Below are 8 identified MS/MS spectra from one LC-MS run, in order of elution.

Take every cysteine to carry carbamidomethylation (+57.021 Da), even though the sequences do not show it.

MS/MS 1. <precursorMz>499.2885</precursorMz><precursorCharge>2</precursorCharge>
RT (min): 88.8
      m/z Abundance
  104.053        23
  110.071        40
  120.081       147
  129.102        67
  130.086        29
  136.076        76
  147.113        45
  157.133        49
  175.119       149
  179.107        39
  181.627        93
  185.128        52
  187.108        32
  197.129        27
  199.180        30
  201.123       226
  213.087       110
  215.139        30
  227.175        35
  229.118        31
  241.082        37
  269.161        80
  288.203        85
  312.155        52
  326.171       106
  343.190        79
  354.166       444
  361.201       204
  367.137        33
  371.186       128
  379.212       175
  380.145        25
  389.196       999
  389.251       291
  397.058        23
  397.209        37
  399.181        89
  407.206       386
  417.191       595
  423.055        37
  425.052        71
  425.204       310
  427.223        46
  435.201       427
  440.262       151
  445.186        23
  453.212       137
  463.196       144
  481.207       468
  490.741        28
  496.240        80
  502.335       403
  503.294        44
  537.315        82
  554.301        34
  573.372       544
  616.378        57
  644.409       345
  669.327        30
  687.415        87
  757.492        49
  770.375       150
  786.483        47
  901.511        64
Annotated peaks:
  175.119 y1
  288.203 y2
  389.251 y3
  502.335 y4
  573.372 y5
  644.409 y6
  757.492 y7
  241.082 b2
  354.166 b3
  425.204 b4
  496.240 b5
  213.087 a2
  326.171 a3
  397.209 a4
Peptide: [Gln->pyro-Glu]-QELAALTLR
Assignment confidence: confident
Could also be: none
Chemical formula: C44H76N12O14
Theoretical neutral mass: 996.5604 Da
Error: +2.1 ppm
Taxon: Cricetulus griseus

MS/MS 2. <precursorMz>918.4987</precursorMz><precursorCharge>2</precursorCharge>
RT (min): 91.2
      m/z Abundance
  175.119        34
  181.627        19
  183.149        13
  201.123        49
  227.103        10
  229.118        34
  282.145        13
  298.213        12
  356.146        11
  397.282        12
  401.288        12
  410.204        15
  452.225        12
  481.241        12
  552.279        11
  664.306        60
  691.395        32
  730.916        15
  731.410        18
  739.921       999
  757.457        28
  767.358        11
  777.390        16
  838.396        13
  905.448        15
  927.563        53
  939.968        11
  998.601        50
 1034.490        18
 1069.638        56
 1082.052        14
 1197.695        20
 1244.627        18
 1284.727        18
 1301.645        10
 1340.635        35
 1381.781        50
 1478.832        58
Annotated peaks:
  175.119 y1
  401.288 y3
  757.457 y6
  927.563 y8
  998.601 y9
  1069.638 y10
  1197.695 y11
  1284.727 y12
  1381.781 y13
  691.395 y13++
  1478.832 y14
  739.921 y14++
  229.118 b2
  767.358 b7
  838.396 b8
  730.916 y14-H2O++
  731.410 y14-NH3++
  201.123 a2
  227.103 internal-EP
  282.145 internal-PPS
  410.204 internal-PPSQ
  481.241 internal-PPSQA
  552.279 internal-PPSQAA
Peptide: DLEPPSQAAGINLEIIR
Assignment confidence: confident
Could also be: none
Chemical formula: C80H134N22O27
Theoretical neutral mass: 1834.9789 Da
Error: +2.2 ppm

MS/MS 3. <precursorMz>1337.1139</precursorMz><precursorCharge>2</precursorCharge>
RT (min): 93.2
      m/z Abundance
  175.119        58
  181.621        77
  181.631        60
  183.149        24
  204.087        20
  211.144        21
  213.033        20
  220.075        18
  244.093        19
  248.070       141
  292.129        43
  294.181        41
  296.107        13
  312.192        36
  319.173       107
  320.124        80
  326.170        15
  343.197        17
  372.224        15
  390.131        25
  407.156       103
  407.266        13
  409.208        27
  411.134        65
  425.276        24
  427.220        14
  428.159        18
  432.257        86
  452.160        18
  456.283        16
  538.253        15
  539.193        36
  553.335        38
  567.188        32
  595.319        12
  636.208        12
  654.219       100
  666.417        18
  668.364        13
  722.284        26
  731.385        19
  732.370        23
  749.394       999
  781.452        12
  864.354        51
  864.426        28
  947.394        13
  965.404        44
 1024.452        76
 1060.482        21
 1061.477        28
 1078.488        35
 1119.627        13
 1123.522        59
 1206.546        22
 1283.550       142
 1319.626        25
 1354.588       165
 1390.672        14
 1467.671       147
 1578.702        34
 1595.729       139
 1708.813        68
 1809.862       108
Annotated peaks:
  175.119 y1
  319.173 y3
  432.257 y4
  595.319 y5
  749.394 y7
  864.426 y8
  1024.452 y9
  1123.522 y10
  1283.550 y11
  1354.588 y12
  1467.671 y13
  1595.729 y14
  1708.813 y15
  1809.862 y16
  248.070 b2
  411.134 b3
  539.193 b4
  654.219 b5
  864.354 b7
  965.404 b8
  1078.488 b9
  1206.546 b10
  1319.626 b11
  1390.672 b12
  731.385 y7-H2O
  732.370 y7-NH3
  1578.702 y14-NH3
  636.208 b5-H2O
  947.394 b8-H2O
  1060.482 b9-H2O
  220.075 a2
  183.149 internal-PI-CO
  211.144 internal-PI
  244.093 internal-QD
  292.129 internal-YQ
  294.181 internal-PIT-H2O
  312.192 internal-PIT
  326.170 internal-DPI
  343.197 internal-TLQ
  407.156 internal-YQD
  425.276 internal-PITL
  427.220 internal-DPIT
  452.160 internal-CYQ
  456.283 internal-ITLQ
  553.335 internal-PITLQ
  567.188 internal-CYQD
  666.417 internal-PITLQL
Peptide: SCYQDPITLQLACVCDPGYIGSR
Assignment confidence: confident
Could also be: none
Chemical formula: C113H177N31O38S3
Theoretical neutral mass: 2672.2033 Da
Error: +3.7 ppm

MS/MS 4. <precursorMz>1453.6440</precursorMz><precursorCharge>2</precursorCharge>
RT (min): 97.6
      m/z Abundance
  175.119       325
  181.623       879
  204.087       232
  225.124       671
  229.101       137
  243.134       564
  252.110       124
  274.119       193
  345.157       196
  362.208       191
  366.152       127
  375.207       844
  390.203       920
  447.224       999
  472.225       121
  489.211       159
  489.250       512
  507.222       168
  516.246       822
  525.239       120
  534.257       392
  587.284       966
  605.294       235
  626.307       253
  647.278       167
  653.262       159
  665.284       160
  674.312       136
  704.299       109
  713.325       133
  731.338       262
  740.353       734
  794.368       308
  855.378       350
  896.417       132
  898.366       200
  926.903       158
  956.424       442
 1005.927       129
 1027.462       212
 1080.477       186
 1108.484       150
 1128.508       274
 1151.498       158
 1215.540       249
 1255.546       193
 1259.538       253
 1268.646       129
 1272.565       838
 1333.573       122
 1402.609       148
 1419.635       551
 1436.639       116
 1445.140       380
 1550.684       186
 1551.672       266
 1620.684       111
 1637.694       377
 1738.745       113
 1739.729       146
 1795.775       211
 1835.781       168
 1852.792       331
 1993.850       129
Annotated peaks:
  375.207 y3
  489.250 y4
  626.307 y5
  740.353 y6
  855.378 y7
  956.424 y8
  1027.462 y9
  1128.508 y10
  1215.540 y11
  1272.565 y12
  1419.635 y13
  1550.684 y14
  1637.694 y15
  1738.745 y16
  1795.775 y17
  1852.792 y18
  926.903 y18++
  1151.498 y23++
  243.134 b2
  390.203 b3
  447.224 b4
  534.257 b5
  605.294 b6
  896.417 b9
  472.225 y4-NH3
  1255.546 y12-NH3
  1402.609 y13-NH3
  1620.684 y15-NH3
  1835.781 y18-NH3
  1993.850 y20-NH3
  225.124 b2-H2O
  516.246 b5-H2O
  587.284 b6-H2O
  674.312 b7-H2O
  731.338 b8-H2O
  362.208 a3
  1445.140 prec-NH3++
  229.101 internal-PM
  252.110 internal-NH
  366.152 internal-SMF
Peptide: [Acetyl]-SLFGSASGFGTGGTSMFGSTATDNHNPMK
Assignment confidence: confident
Could also be: none
Chemical formula: C123H184N34O44S2
Theoretical neutral mass: 2905.2647 Da
Error: +3.0 ppm
Taxon: Cricetulus griseus

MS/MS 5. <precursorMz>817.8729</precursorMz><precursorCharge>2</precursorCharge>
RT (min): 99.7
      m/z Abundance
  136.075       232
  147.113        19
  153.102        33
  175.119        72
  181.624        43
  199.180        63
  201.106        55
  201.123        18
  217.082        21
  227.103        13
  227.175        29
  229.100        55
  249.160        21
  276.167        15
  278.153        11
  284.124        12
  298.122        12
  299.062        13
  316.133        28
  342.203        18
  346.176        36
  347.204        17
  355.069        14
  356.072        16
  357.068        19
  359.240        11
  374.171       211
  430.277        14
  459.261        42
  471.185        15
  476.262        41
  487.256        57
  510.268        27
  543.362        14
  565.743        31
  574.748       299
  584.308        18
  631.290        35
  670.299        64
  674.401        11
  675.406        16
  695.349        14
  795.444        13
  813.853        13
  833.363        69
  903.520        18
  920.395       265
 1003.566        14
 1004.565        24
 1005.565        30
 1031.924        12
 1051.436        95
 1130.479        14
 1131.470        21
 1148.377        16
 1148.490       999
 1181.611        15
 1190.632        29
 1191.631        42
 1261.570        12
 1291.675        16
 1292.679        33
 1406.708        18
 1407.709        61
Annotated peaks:
  175.119 y1
  276.167 y2
  347.204 y3
  510.268 y4
  670.299 y5
  833.363 y6
  920.395 y7
  1051.436 y8
  1148.490 y9
  574.748 y9++
  1261.570 y10
  631.290 y10++
  374.171 b3
  487.256 b4
  584.308 b5
  1130.479 y9-H2O
  1131.470 y9-NH3
  565.743 y9-H2O++
  346.176 a3
  459.261 a4
  201.106 internal-PM-CO
  229.100 internal-PM
  298.122 internal-PMS-H2O
  316.133 internal-PMS
  136.075 immonium Y
Peptide: [Gln->pyro-Glu]-QVYLPMSYCYATR
Assignment confidence: confident
Could also be: none
Chemical formula: C74H107N17O21S2
Theoretical neutral mass: 1633.7269 Da
Error: +2.7 ppm
Taxon: Cricetulus griseus
Further peaks fit a co-eluting peptide: LLDTGETDLMLAALR, charge 2, m/z 816.44; its peaks: b2 227.175, b3 342.203, y3 359.240, y4 430.277, y5 543.362, y6 674.401, y9 1003.566

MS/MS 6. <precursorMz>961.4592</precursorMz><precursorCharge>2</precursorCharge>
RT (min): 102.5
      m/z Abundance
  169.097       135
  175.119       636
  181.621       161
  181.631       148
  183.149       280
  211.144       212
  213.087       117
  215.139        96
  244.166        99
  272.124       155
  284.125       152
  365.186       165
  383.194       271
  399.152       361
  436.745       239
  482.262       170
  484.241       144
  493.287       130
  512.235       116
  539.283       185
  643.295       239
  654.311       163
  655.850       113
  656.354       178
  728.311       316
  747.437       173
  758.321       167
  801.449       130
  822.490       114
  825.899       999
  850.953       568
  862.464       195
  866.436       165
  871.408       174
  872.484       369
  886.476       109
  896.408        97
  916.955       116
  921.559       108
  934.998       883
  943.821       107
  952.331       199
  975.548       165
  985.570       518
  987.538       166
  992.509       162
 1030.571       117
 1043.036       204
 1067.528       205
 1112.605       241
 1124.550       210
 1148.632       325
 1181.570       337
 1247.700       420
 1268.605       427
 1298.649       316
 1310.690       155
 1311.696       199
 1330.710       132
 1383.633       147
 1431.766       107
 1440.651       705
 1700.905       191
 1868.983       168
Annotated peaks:
  365.186 y3
  643.295 y5
  758.321 y6
  871.408 y7
  1067.528 y9
  1124.550 y10
  1181.570 y11
  1268.605 y12
  1383.633 y13
  1440.651 y14
  825.899 y16++
  272.124 b3
  482.262 b5
  539.283 b6
  654.311 b7
  383.194 internal-GDPL
Peptide: VGDPLGDSGGPVLDFMSMK
Assignment confidence: confident
Could also be: none
Chemical formula: C83H132N20O28S2
Theoretical neutral mass: 1920.8961 Da
Error: +4.0 ppm

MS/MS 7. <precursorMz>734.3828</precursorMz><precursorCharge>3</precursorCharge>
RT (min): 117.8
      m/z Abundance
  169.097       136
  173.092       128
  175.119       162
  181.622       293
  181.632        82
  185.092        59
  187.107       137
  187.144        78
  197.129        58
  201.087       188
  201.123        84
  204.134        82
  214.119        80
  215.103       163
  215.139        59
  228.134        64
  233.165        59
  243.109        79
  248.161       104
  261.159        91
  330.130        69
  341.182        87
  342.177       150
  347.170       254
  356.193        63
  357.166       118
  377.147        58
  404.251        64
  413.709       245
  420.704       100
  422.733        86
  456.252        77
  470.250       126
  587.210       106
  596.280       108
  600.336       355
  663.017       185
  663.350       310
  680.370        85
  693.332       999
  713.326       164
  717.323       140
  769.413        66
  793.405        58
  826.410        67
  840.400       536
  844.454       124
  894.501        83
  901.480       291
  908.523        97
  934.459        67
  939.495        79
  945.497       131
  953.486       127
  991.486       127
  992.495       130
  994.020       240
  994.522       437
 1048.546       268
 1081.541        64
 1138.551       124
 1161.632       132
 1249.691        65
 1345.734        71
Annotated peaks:
  204.134 y2
  600.336 y6
  844.454 y8
  422.733 y8++
  901.480 y9
  1048.546 y10
  1161.632 y11
  945.497 y17++
  994.020 y18++
  663.017 y18+++
  215.103 b2
  187.107 a2
  713.326 internal-PSEVYH
  663.350 y18+++ iso1
  994.522 y18++ iso1
Peptide: VDPSEVYHLLFGPFPALDGK
Assignment confidence: fairly confident
Could also be: none
Chemical formula: C105H153N23O29
Theoretical neutral mass: 2200.1205 Da
Error: +2.8 ppm
Taxon: Cricetulus griseus
Further peaks fit a co-eluting peptide: VNQPLQTILNQLFPGYGSGR, charge 3, m/z 734.73; its peaks: y1 175.119, b2 214.119, b3 342.177, y6 596.280, b6 680.370, y7 693.332, y8 840.400, b8 894.501, y9 953.486, y10 1081.541, b11 1249.691

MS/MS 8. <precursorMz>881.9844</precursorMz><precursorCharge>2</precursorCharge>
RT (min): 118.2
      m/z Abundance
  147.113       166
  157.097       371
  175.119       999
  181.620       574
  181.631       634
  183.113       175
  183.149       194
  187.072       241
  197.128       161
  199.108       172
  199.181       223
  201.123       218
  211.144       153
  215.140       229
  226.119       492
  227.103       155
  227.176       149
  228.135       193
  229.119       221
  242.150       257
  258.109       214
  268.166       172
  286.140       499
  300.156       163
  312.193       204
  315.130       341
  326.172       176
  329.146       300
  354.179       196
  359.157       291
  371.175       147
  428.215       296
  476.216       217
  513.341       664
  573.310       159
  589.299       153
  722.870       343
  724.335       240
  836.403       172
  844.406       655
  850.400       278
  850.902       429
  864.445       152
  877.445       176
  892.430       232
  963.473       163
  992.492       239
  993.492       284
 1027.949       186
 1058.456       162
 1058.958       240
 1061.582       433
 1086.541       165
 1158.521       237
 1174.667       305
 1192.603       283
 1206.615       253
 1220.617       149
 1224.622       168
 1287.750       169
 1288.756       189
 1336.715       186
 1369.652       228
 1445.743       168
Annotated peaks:
  147.113 y1
  513.341 y5
  1061.582 y9
  1174.667 y10
  1287.750 y11
  187.072 b2
  258.109 b3
  329.146 b4
  476.216 b5
  589.299 b6
  1288.756 y11 iso1
Peptide: DAAAFLLFCQIPGLVK
Assignment confidence: confident
Could also be: none
Chemical formula: C83H131N19O21S
Theoretical neutral mass: 1761.9488 Da
Error: +3.1 ppm
Taxon: Cricetulus griseus

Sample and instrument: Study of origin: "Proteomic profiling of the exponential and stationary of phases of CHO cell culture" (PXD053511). Species of origin: Cricetulus griseus. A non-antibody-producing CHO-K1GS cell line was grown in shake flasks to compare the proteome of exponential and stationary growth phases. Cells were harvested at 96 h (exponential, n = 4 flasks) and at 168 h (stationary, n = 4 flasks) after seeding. Conditions of this sample: strain: CHO-K1GS (non-antibody producing); material: cell pellet; medium: CD FortiCHO with 4 mM L-glutamine; treatment: cycloheximide before harvest; dose: 100 µg/ml for 5 min; time: 96 h (exponential phase). Digestion protease: trypsin. MS instrument: Orbitrap Eclipse | fragmentation: HCD.